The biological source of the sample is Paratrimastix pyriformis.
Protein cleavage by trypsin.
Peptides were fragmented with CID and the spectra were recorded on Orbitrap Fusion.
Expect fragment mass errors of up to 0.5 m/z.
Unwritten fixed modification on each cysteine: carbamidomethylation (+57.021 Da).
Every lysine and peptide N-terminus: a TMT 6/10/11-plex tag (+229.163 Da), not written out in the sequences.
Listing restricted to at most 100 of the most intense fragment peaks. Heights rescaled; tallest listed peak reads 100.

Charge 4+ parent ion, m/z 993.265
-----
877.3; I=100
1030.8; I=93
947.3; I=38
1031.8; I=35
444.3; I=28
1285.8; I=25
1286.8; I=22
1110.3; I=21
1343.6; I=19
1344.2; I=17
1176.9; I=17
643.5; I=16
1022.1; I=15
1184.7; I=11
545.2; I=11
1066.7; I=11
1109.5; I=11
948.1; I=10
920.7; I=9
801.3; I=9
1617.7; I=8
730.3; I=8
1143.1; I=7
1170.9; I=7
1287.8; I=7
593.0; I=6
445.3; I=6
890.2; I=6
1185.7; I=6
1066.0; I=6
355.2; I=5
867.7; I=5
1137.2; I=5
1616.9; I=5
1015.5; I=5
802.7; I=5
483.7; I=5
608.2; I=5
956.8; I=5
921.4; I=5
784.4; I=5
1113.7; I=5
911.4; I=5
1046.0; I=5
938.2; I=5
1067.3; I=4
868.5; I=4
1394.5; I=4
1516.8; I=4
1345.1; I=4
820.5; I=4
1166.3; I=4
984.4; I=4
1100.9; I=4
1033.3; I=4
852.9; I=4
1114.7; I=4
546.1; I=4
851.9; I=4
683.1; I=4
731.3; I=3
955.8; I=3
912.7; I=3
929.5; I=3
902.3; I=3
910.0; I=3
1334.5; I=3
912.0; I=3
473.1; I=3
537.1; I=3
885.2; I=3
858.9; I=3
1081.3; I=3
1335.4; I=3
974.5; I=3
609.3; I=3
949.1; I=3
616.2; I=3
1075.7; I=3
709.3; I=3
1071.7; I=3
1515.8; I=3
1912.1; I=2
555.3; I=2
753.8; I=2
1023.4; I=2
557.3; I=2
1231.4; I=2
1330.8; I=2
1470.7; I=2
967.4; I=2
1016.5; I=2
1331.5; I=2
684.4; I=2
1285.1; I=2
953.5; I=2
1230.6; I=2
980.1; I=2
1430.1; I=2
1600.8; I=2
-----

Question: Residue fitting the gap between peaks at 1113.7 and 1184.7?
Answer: Gap of 71.0 observed, consistent with residue mass 71.0 for alanine (A).

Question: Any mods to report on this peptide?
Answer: No modification to report.

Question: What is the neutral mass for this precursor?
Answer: Computed: 3969.031 Da. Method: (m/z − 1.00728) × 4.

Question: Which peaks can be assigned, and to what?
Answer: 444.3 -> y4, 473.1 -> b3, 545.2 -> y5, 546.1 -> y5 isotope, 616.2 -> y6, 643.5 -> b11++, 730.3 -> y7, 731.3 -> y7 isotope, 801.3 -> y8, 877.3 -> b15++, 920.7 -> b16++, 953.5 -> y20++, 984.4 -> b8, 1015.5 -> y10, 1016.5 -> y10 isotope, 1030.8 -> y22++, 1109.5 -> y24++, 1113.7 -> b9, 1166.3 -> y25++, 1184.7 -> b10, 1185.7 -> b10 isotope, 1285.8 -> b11 or y27-H2O++, 1343.6 -> y28++

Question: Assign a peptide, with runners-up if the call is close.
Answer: GEGPLTTVEATPEQLSAPGGDGGASFVTVTLANATPATR (secure, 99%)

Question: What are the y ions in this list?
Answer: y4, y5, y6, y7, y8, y10, y20, y22, y24, y25 and y28.

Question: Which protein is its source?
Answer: ATP-dependent RNA helicase RhlE (PAPYR_6451, A0ABQ8UGM7), residues 43 to 81.

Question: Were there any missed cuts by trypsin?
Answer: It has none.

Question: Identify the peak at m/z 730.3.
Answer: You are looking at y7 at m/z 730.3, which corresponds to the last 7 residues (NATPATR), charge 1+.